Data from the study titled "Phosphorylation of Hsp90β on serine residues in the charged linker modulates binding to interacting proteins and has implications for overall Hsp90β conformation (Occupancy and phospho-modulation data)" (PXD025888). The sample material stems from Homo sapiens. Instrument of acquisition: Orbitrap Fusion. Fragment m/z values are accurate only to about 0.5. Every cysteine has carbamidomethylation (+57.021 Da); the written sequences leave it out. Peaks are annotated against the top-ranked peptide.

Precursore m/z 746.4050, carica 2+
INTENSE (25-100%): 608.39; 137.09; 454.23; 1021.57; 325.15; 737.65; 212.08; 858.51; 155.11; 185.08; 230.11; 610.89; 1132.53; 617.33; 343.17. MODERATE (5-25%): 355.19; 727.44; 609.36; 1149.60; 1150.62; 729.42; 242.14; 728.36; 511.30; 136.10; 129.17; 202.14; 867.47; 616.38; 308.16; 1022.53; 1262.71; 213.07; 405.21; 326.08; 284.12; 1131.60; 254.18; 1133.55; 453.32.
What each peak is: 155.11 is y1, 254.18 is y2, 511.30 is y5, 608.39 is y6, 858.51 is y8, 1021.57 is y9, 1262.71 is y11, 230.11 is b2, 343.17 is b3, 137.09 is y1-H2O, 308.16 is y3-NH3, 727.44 is y7-H2O, 1131.60 is y10-H2O, 1132.53 is y10-NH3, 212.08 is b2-H2O, 453.32 is b4-H2O, 454.23 is b4-NH3, 616.38 is b5-H2O, 617.33 is b5-NH3, 729.42 is b6-H2O, 867.47 is b7-NH3, 202.14 is a2, 325.15 is y3 or b3-H2O, 1149.60 is y10 or b10-H2O, 737.65 is precursor-H2O++, 136.10 is imm(Y), 609.36 is y6 iso1, 1022.53 is y9 iso1, 1133.55 is y10-NH3 iso1
Likeliest peptide: QTIQYIHPADAVK(+8), probability 99%
Formula: C61[13C]6H106N16[15N]2O20; Calculated monoisotopic mass: 1490.7973 Da; Protein: RNA cytidine acetyltransferase (NAT10, Q9H0A0); Residues: 366-378; Residues the ladder does not order: Q1-T2, I6-H7, A9-A11